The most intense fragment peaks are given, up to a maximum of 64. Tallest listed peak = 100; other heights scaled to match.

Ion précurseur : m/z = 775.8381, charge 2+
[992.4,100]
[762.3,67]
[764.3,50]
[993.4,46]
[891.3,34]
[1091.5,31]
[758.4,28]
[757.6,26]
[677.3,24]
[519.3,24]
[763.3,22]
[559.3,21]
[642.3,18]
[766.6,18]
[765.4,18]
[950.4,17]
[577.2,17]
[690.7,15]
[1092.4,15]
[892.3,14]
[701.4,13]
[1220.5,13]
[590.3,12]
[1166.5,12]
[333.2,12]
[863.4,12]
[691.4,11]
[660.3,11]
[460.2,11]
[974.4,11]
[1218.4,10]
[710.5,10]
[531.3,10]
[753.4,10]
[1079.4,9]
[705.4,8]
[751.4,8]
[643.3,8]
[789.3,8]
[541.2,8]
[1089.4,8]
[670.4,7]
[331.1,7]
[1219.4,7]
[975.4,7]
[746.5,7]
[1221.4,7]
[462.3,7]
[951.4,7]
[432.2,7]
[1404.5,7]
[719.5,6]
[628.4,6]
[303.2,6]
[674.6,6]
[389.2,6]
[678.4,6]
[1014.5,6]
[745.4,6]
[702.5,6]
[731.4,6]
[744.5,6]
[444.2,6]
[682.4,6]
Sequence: LGC[+57.0215]EVTEGQDEWK - 99%
PTMs: carbamidomethylation on C3
Calculated monoisotopic mass: 1549.6719 Da
Precursor error: -6.6 ppm
Share of listed intensity explained: 61%
Bond coverage: 12 of 12
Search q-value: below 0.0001
Neutral mass: 1549.662 Da
Stretches of unproven order: none
Explained peaks: a3 303.2; b3 331.1; y2 333.2; a4 432.2; y3-H2O 444.2; b4 460.2; y3 462.3; a5 531.3; b5-H2O 541.2; b5 559.3; y4 577.2; b6-H2O 642.3; b6-H2O isotope 643.3; b6 660.3; y11++ 690.7; y5 705.4; y12-H2O++ 710.5; y12++ 719.5; y6-NH3 745.4; y6 762.3; y6 isotope 763.3; b7 789.3; y7 891.3; y7 isotope 892.3; b9 974.4; y8 992.4; y8 isotope 993.4; b10 1089.4; y9 1091.5; y9 isotope 1092.4; b11 1218.4; b11 isotope 1219.4; y10 1220.5; y10 isotope 1221.4; b12 1404.5

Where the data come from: Proteolysis: trypsin. Recorded on LTQ Orbitrap Velos. Fragments were measured at unit resolution, so match them within 0.5 m/z.